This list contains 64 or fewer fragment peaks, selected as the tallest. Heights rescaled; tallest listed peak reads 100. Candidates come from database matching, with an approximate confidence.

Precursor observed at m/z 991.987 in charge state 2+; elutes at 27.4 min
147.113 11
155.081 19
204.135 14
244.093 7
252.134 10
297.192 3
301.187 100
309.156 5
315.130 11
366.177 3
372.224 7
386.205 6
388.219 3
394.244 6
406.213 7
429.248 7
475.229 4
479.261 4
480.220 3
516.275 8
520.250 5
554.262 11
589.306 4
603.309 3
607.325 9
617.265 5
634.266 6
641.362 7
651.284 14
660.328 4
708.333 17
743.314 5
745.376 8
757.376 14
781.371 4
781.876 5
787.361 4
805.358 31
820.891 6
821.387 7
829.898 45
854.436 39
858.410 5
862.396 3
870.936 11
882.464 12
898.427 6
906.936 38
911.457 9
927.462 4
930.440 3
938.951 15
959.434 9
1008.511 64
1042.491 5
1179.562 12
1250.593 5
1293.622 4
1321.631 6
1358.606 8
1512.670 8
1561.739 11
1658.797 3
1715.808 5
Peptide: GLPGPPGNNGNPGPPGSSGAPGK (99%)
Matched intensity: 63% | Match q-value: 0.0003 | Source protein: Collagen type III alpha 1 chain (COL3A1, A0A8C0MYN9) | Position in protein: 879-901 | Organism: Canis lupus | Measured neutral mass: 1981.959 Da | Order taken from the database: G1-L2, P6-N8, N9-N11
Fragment annotation:
| m/z | ion |
|---|---|
| 147.113 | y1 |
| 155.081 | int. PG |
| 204.135 | y2 |
| 252.134 | int. PGP |
| 301.187 | y3 |
| 309.156 | int. GPPG |
| 366.177 | int. PPGN |
| 372.224 | y4 |
| 429.248 | y5 |
| 480.220 | int. PPGNN |
| 516.275 | y6 |
| 520.250 | int. PGPPGN |
| 603.309 | y7 |
| 660.328 | y8 |
| 757.376 | y9 |
| 781.371 | y18++ |
| 781.876 | y18++ M+1 |
| 820.891 | y19-H2O++ |
| 821.387 | y19-NH3++ |
| 829.898 | y19++ |
| 854.436 | y10 |
| 858.410 | y20++ |
| 898.427 | y21-NH3++ |
| 906.936 | y21++ |
| 911.457 | y11 |
| 1008.511 | y12 |
| 1293.622 | y15 |
| 1561.739 | y18 |
| 1658.797 | y19 |
| 1715.808 | y20 |

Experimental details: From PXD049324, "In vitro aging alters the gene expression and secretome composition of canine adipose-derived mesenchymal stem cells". The sample analysed here came from Canis lupus familiaris. Digestion enzyme: trypsin. The instrument used was Q Exactive Plus.